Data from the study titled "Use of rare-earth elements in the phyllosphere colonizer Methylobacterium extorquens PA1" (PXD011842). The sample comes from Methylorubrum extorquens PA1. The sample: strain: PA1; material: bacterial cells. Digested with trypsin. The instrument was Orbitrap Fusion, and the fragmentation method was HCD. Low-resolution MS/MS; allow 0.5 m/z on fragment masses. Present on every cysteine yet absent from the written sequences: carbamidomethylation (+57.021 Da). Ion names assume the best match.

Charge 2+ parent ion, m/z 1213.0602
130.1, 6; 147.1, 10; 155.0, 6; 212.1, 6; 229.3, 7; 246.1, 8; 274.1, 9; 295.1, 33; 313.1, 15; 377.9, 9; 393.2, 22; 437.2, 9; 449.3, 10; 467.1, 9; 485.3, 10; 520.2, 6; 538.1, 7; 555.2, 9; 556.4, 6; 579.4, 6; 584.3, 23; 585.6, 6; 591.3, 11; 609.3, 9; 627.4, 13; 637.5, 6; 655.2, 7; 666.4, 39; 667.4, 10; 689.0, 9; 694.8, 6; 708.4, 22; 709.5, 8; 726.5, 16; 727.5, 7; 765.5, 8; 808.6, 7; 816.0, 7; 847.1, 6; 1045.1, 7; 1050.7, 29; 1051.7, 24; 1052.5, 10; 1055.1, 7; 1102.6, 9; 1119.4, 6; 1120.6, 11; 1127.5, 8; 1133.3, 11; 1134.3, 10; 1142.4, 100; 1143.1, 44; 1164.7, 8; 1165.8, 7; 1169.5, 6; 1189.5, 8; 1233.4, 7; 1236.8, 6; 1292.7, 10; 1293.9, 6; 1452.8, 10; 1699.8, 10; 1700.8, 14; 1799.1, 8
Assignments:
130.1: y1-NH3
147.1: y1
212.1: a3
229.3: y2-NH3
246.1: y2
393.2: y3
437.2: b6-H2O
538.1: b7-H2O
579.4: y4
609.3: b8-H2O
627.4: b8
666.4: y5
667.4: y5 iso1
708.4: b9-H2O
709.5: b9-H2O iso1
726.5: b9
727.5: b9 iso1
765.5: y6
1050.7: y9
1051.7: y9 iso1
1133.3: y22-H2O^2 or b12
1142.4: y22^2
1164.7: y10
1165.8: y10 iso1
1292.7: y12
1452.8: y13
1699.8: y15
1799.1: y16
Shortlist:
1. AAPGGTTAVSCCGANPGMVSWFVK	high
Molecular formula: C104H161N29O32S3; Theoretical neutral mass: 2424.1025 Da; Error: +1.4 ppm; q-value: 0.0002; Measured neutral mass: 2424.106 Da; Order not shown by the fragments: P3-A8, S10-C11, G13-A14, P16-M18